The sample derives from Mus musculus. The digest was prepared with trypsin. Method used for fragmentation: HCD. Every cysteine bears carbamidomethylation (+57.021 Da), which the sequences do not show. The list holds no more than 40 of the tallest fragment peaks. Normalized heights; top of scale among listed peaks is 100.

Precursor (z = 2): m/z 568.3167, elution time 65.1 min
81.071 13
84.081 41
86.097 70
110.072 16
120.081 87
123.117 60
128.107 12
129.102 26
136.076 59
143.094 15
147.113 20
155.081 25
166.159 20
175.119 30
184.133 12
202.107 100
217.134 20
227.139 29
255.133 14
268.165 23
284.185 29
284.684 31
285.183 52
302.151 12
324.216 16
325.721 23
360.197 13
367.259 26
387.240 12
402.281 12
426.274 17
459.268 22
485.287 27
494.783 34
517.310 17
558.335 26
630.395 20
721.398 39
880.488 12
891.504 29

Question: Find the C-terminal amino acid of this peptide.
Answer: R, that is, arginine.

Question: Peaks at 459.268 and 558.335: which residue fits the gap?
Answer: Gap: 99.067 | Match: valine (V) | Residue mass: 99.068

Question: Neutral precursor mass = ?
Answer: 1134.619 Da, calculated as (m/z − 1.00728) × 2.

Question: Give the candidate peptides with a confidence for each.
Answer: FPGLYVVGQR - very strong, 99%

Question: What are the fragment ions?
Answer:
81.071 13 ?
84.081 41 ?
86.097 70 Imm-L/I
110.072 16 ?
120.081 87 Imm-F
123.117 60 ?
128.107 12 ?
129.102 26 ?
136.076 59 Imm-Y
143.094 15 ?
147.113 20 ?
155.081 25 ?
166.159 20 ?
175.119 30 y1
184.133 12 ?
202.107 100 ?
217.134 20 a2
227.139 29 ?
255.133 14 ?
268.165 23 internal PGL
284.185 29 ?
284.684 31 ?
285.183 52 ?
302.151 12 b3
324.216 16 ?
325.721 23 ?
360.197 13 y3
367.259 26 ?
387.240 12 ?
402.281 12 ?
426.274 17 ?
459.268 22 y4
485.287 27 ?
494.783 34 y9 2+
517.310 17 ?
558.335 26 y5
630.395 20 ?
721.398 39 y6
880.488 12 ?
891.504 29 y8